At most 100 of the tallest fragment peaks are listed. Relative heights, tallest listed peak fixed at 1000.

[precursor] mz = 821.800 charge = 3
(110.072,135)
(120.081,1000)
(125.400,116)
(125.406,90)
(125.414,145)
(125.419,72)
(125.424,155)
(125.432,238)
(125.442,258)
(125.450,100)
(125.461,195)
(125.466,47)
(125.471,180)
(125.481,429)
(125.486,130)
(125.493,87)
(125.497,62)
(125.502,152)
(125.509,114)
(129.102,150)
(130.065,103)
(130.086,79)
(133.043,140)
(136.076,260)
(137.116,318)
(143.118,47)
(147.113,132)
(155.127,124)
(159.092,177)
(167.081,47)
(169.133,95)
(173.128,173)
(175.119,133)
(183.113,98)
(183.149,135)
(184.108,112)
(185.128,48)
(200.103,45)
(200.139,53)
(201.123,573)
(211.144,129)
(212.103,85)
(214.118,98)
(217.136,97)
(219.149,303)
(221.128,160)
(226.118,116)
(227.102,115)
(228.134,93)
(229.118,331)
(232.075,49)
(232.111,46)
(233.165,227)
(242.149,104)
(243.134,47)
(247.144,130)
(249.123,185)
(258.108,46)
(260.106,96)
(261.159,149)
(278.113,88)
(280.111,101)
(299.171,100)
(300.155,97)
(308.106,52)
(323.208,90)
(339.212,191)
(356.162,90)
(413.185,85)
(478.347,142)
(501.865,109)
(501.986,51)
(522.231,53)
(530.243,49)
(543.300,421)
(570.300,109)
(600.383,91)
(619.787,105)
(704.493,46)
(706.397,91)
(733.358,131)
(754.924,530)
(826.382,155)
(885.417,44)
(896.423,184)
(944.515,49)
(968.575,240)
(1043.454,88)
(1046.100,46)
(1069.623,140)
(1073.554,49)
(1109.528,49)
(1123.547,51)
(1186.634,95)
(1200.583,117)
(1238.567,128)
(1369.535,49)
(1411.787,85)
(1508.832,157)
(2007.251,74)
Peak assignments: 175.12 y1 +R, 600.38 y5, 944.52 y8 +TQD, 1073.55 y9 +E, 1186.63 y10 +I, 1411.79 y12 +PK, 706.40 y12^2, 1508.83 y13 +P, 754.92 y13^2, 260.11 b2 +QM, 543.30 b5 +LGL, 356.16 b3-NH3, 413.19 b4-NH3, 232.11 a2
Suggested sequence: QMLGLQGLLPPKIETQDIQALR at M+1
Assignment confidence: 90%
PTMs: none | Elemental formula: C109H188N30O32S | Intensity explained: 14% | Protein match: NAD-dependent malic enzyme, mitochondrial (ME2, P23368) | Protein positions: 46-67 | Organism: Homo sapiens | Measured neutral mass: 2462.378 Da (M+1 peak)

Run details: The sample was prepared from Homo sapiens. Sample details: material: Burkitt lymphoma cells; extract: whole proteome; method: Q Exactive LC-MS/MS. Enzymatic digestion was performed using trypsin. Fragmentation was carried out by HCD.